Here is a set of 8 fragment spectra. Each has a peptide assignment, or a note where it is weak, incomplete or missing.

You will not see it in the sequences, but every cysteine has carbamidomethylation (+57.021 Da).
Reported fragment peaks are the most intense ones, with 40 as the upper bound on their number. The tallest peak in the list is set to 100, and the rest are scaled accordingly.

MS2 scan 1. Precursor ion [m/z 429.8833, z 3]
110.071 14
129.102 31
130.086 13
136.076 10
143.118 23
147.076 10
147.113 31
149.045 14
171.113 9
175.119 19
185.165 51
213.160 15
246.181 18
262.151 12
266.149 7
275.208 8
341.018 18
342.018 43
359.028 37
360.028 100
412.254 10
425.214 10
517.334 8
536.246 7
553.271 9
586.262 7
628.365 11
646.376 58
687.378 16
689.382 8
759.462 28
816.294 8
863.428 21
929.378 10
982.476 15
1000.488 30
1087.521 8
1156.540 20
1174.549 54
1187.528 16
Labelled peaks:
mz,ion
147.113,y1
246.181,y2
863.428,y7
1000.488,y8
1087.521,y9
1174.549,y10
425.214,b4
129.102,y1-18
130.086,y1-17
982.476,y8-18
1156.540,y10-18
110.071,imm. H
Peptide: ISSHTNCE(me)VVK [80%]

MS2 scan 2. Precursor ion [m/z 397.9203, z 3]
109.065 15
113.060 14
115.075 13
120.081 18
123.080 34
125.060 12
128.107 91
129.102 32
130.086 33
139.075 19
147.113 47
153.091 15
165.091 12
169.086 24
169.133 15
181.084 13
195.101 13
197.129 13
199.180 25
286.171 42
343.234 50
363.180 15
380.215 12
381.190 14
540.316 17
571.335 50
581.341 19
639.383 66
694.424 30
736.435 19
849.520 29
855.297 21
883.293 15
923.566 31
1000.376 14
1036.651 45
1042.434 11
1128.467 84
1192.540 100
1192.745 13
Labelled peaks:
mz,ion
147.113,y1
343.234,y3
923.566,y8
1036.651,y9
540.316,b4
639.383,b5
736.435,b6
849.520,b7
129.102,y1-18
130.086,y1-17
128.107,a1
Peptide: (ac)-LLDRVPIPVK [70%]

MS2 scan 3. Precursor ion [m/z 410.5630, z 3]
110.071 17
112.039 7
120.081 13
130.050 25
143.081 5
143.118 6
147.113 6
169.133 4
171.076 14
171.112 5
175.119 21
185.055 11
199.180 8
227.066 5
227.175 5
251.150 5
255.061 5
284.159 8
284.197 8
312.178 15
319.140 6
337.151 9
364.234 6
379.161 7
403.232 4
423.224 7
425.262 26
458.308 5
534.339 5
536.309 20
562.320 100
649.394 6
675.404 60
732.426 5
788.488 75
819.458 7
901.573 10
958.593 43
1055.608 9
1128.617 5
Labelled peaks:
mz,ion
175.119,y1
312.178,y2
425.262,y3
562.320,y4
675.404,y5
788.488,y6
901.573,y7
958.593,y8
1055.608,y9-17
255.061,b2-17
130.050,a1
143.118,GL-28 internal
171.112,GL internal
199.180,LL-28 internal
227.175,LL internal
251.150,LH internal
284.197,GLL internal
364.234,LLH internal
110.071,imm. H
Peptide: (ac)-DNGLLLHIHR [80%]

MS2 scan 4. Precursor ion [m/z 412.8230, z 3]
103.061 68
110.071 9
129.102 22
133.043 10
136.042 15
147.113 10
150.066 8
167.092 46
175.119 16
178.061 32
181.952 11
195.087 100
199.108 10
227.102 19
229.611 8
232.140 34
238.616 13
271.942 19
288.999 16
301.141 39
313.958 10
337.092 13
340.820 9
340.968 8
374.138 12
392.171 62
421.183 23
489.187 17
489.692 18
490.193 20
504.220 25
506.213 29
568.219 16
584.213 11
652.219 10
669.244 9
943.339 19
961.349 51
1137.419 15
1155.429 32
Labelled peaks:
mz,ion
175.119,y1
232.140,y2
392.171,y3
506.213,y4
669.244,y5
195.087,b2
421.183,b4
568.219,b5
489.187,y4-17
652.219,y5-17
504.220,b5-64
167.092,a2
199.108,PE-28 internal
227.102,PE internal
374.138,PEM(ox) internal
110.071,imm. H
133.043,imm. C(cam)
Peptide: GHPEM(ox)M(diox)NCGR [90%]
Error: -0.8 ppm
Explained intensity: 49%
From protein: Coilin-like protein (U6BQ51)

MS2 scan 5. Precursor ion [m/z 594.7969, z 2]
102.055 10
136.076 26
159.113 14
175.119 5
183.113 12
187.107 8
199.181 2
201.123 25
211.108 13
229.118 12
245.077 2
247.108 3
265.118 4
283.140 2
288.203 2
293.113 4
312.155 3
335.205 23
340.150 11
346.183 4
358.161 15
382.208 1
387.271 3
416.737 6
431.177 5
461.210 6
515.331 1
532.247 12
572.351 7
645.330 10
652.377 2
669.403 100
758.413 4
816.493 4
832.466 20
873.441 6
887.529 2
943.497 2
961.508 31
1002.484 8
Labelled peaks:
mz,ion
175.119,y1
346.183,y3
461.210,y4
532.247,y5
645.330,y6
758.413,y7
873.441,y8
1002.484,y9
187.107,b2
431.177,b4
159.113,a2
102.055,imm. E
Peptide: SVEDILAN(deam)GNR [98%]
Error: +0.9 ppm
Explained intensity: 21%

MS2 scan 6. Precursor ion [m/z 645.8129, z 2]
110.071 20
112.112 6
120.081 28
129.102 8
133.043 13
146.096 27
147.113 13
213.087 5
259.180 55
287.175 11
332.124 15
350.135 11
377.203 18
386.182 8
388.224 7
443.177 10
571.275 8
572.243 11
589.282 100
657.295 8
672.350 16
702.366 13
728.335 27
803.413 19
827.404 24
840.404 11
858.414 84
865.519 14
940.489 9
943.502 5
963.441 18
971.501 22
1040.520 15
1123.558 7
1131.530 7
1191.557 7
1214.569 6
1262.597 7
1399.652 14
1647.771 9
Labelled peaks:
mz,ion
657.295,y5
728.335,y6
827.404,y7
940.489,y8
350.135,b3
332.124,b3-18
120.081,imm. F
Peptide: DSFLVAYFGDR isolated at M+1 [90%]
Explained intensity: 17%

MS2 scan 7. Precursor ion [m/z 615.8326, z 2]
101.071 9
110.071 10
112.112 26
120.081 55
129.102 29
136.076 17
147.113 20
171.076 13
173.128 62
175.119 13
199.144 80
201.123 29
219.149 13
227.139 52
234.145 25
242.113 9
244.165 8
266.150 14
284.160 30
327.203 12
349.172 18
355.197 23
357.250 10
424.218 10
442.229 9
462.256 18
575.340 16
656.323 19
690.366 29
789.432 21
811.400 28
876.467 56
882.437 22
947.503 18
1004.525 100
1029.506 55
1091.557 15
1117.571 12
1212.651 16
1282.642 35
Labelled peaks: -
Peptide: unassigned

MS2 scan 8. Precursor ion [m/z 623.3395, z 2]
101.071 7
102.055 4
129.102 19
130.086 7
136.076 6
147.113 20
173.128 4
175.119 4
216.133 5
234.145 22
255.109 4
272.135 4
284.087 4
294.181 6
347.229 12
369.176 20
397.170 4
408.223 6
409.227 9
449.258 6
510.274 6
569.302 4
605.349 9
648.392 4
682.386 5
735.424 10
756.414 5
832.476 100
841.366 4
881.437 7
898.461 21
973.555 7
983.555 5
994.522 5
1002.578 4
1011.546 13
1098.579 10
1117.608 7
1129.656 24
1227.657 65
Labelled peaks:
mz,ion
147.113,y1
234.145,y2
347.229,y3
648.392,y6
735.424,y7
832.476,y8
1002.578,y10
1117.608,y11
129.102,y1-18
130.086,y1-17
216.133,y2-18
284.087,b3-17
397.170,b4-17
881.437,b9-18
994.522,b10-18
101.071,a1
Peptide: QN(deam)GLPSTTVLSK [99%]
Error: +2.6 ppm
Explained intensity: 49%

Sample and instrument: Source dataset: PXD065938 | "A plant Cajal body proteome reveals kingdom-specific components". Material from Nicotiana benthamiana was analysed. Digest: trypsin. Fragments with a clear isotope pattern were recalculated as singly charged ions.